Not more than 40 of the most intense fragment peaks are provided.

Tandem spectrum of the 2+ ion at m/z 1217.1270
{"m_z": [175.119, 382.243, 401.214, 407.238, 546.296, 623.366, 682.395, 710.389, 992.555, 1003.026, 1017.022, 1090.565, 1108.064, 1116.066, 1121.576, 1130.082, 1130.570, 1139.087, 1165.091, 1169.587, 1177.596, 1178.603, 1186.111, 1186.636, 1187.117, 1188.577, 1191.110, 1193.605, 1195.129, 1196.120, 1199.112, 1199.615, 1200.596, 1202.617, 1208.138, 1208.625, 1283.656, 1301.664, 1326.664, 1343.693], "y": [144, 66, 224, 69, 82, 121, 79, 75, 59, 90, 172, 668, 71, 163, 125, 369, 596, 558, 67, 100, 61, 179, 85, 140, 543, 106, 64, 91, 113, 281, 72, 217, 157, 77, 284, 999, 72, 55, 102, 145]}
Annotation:
  175.119 y1
  401.214 y3
  1343.693 y12
  623.366 b7
  710.389 b8
  1090.565 b12
  1177.596 b13
  1017.022 b21 2+
  1130.082 b23 2+
  1326.664 y12-NH3
  1208.625 precursor-NH3 2+
What it could be:
- AGAPLGRSPAPDSASPTRLTEPER	very likely, 90%
Mods: none
Formula: C102H169N33O36
Share of listed intensity explained: 40%
Precursor neutral mass: 2432.239 Da
Stretches of unproven order: A1-R7, P9-D12, A14-E21, P22-E23

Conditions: Experimental condition: run type: standard. Method used for fragmentation: HCD. These are synthetic peptides, not a digest.